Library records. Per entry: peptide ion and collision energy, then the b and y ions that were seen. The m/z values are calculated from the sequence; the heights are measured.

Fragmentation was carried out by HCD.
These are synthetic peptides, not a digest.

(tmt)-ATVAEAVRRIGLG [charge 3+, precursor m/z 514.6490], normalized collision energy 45
189.123 | 14 y2
301.207 | 30 b1
402.255 | 96 b2
421.272 | 44 y8²⁺
501.323 | 100 b3
515.330 | 34 y5
521.312 | 7 y10²⁺
570.846 | 13 y11²⁺
572.361 | 74 b4
621.370 | 13 y12²⁺
701.403 | 41 b5
772.440 | 15 b6
871.509 | 7 b7
1041.616 | 6 y10

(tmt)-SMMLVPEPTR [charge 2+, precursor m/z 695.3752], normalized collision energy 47
175.119 | 63 y1
276.167 | 4 y2
317.202 | 43 b1
373.219 | 54 y3
448.243 | 66 b2
502.262 | 1 y4
579.283 | 100 b3
599.315 | 19 y5
692.367 | 55 b4
698.383 | 4 y6
791.436 | 12 b5
811.467 | 2 y7
942.508 | 2 y8

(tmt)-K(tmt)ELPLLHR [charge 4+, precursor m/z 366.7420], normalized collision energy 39
156.593 | 2 y2²⁺
175.119 | 17 y1
294.218 | 8 b1²⁺
312.178 | 15 y2
358.739 | 100 b2²⁺
415.281 | 49 b3²⁺
425.262 | 16 y3
463.807 | 7 b4²⁺
520.349 | 2 b5²⁺
538.346 | 4 y4
635.399 | 2 y5

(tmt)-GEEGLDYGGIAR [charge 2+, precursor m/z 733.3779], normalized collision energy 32
175.119 | 31 y1
246.156 | 3 y2
287.192 | 5 b1
416.234 | 11 b2
473.283 | 5 y5
545.277 | 13 b3
602.298 | 8 b4
636.346 | 100 y6
715.382 | 9 b5
751.373 | 5 y7
830.409 | 91 b6
864.457 | 2 y8
921.479 | 15 y9
993.473 | 8 b7
1050.521 | 13 y10
1107.516 | 29 b9
1179.564 | 3 y11
1220.600 | 13 b10
1291.637 | 13 b11

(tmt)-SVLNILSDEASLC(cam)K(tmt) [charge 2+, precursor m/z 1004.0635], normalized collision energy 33
317.202 | 63 b1
376.276 | 54 y1
416.271 | 100 b2
529.355 | 74 b3
536.306 | 64 y2
643.398 | 97 b4
649.390 | 22 y3
736.422 | 32 y4
756.482 | 77 b5
807.460 | 26 y5
869.566 | 43 b6
936.502 | 39 y6
956.598 | 13 b7
1051.529 | 15 y7
1071.625 | 24 b8
1138.561 | 37 y8
1200.667 | 10 b9
1251.645 | 35 y9
1271.704 | 7 b10
1358.736 | 5 b11
1364.729 | 7 y10
1471.821 | 2 b12
1478.772 | 10 y11
1591.856 | 5 y12
1631.851 | 1 b13

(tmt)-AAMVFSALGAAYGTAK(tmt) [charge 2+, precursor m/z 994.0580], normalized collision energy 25
376.276 | 50 y1
602.353 | 100 b4
839.482 | 50 y6
967.541 | 100 y8
1020.575 | 100 b8

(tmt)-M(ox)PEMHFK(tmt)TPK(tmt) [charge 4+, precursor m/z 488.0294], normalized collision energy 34
237.168 | 3 y2²⁺
376.276 | 9 y1
377.206 | 14 b1
405.925 | 24 y6³⁺
436.204 | 13 b5²⁺
449.605 | 17 y7³⁺
459.247 | 8 b7³⁺
466.321 | 46 y4²⁺
473.328 | 47 y2
492.930 | 6 b8³⁺
509.738 | 2 b6²⁺
524.971 | 8 y9³⁺
539.855 | 100 y5²⁺
574.376 | 10 y3
603.301 | 13 b3
608.384 | 29 y6²⁺
673.905 | 7 y7²⁺
734.341 | 12 b4
786.952 | 2 y9²⁺

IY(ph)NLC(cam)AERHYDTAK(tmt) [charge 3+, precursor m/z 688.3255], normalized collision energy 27
357.121 | 36 b2
376.276 | 45 y1
447.313 | 21 y2
471.164 | 68 b3
482.258 | 27 y6²⁺
548.361 | 73 y3
560.309 | 32 y7²⁺
584.248 | 27 b4
619.263 | 32 b9²⁺
624.830 | 24 y8²⁺
660.349 | 91 y9²⁺
663.387 | 45 y4
700.794 | 36 b10²⁺
740.364 | 100 y10²⁺
758.308 | 89 b11²⁺
796.906 | 28 y11²⁺
826.451 | 36 y5
853.928 | 46 y12²⁺
975.443 | 24 y13²⁺

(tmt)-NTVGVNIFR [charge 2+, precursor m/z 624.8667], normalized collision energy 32
175.119 | 75 y1
322.187 | 9 y2
344.213 | 33 b1
435.271 | 6 y3
445.261 | 30 b2
544.329 | 33 b3
549.314 | 7 y4
601.351 | 51 b4
648.383 | 3 y5
700.419 | 44 b5
705.404 | 34 y6
804.473 | 24 y7
814.462 | 100 b6
905.520 | 32 y8
927.546 | 43 b7
1074.615 | 28 b8

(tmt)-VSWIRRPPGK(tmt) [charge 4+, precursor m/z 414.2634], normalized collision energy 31
265.679 | 25 y3²⁺
314.205 | 50 y4²⁺
329.239 | 43 b1
343.217 | 20 b6³⁺
351.568 | 8 y7³⁺
376.276 | 70 y1
392.256 | 35 y5²⁺
407.919 | 10 b8³⁺
413.594 | 15 y8³⁺
416.271 | 100 b2
426.926 | 8 b9³⁺
433.297 | 85 y2
436.271 | 18 b5²⁺
442.605 | 22 y9³⁺
514.322 | 18 b6²⁺
526.848 | 2 y7²⁺
530.350 | 60 y3
602.350 | 77 b3
611.375 | 22 b8²⁺
627.403 | 35 y4
663.404 | 5 y9²⁺
715.434 | 5 b4

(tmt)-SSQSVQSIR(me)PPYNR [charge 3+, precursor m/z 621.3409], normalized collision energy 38
175.119 | 42 y1
275.143 | 1 y4²⁺
289.162 | 4 y2
317.202 | 9 b1
323.669 | 17 y5²⁺
404.234 | 5 b2
452.225 | 2 y3
465.269 | 5 y7²⁺
508.785 | 3 y8²⁺
532.293 | 22 b3
549.278 | 14 y4
572.815 | 1 y9²⁺
608.846 | 18 b9²⁺
619.325 | 53 b4
622.349 | 3 y10²⁺
646.331 | 100 y5
657.372 | 2 b10²⁺
665.865 | 6 y11²⁺
718.393 | 30 b5
729.894 | 3 y12²⁺
773.410 | 26 y13²⁺
787.430 | 8 b12²⁺
844.452 | 31 b13²⁺
846.452 | 15 b6
933.484 | 18 b7
1046.568 | 6 b8